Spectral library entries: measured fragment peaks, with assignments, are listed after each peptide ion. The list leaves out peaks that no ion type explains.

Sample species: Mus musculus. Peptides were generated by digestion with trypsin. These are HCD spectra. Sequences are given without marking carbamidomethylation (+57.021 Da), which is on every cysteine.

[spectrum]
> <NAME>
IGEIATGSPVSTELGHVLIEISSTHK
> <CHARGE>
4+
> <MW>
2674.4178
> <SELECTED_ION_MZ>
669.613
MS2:
(1320.728 14) [y12]
(1132.100 9) [y22^2]
(1126.647 21) [y10]
(1096.582 17) [y21^2]
(1046.057 27) [y20^2]
(1027.575 48) [y9]
(1017.549 13) [y19^2]
(974.031 75) [y18^2]
(965.028 8) [y18-H2O^2]
(925.498 29) [b10]
(914.493 32) [y8]
(875.968 100) [y16^2]
(866.966 13) [y16-H2O^2]
(832.455 26) [y15^2]
(823.442 8) [y15-H2O^2]
(801.409 38) [y7]
(783.403 7) [y7-H2O]
(782.433 11) [y14^2 iso1]
(781.928 10) [y14^2]
(773.420 8) [y14-NH3^2]
(729.378 19) [b8]
(717.413 15) [y13^2]
(711.366 25) [b8-H2O]
(672.366 26) [y6]
(660.869 14) [y12^2]
(649.688 32) [y18^3]
(642.350 6) [b7]
(632.354 9) [y11^2]
(624.333 6) [b7-H2O]
(559.281 37) [y5]
(484.280 8) [b5]
(472.248 17) [y4]
(413.239 10) [b4]
(385.241 10) [a4]
(371.193 21) [internal GEIA]
(317.144 7) [internal ATGS]
(300.155 74) [b3]
(272.160 11) [a3]
(243.133 12) [internal EI]
(215.138 13) [internal EI-CO]
(201.123 7) [internal IS]
(197.128 22) [internal PV]
(187.071 12) [internal GE]
(185.128 9) [internal IA]
(185.091 5) [internal SP]
Conf.: confident, 99%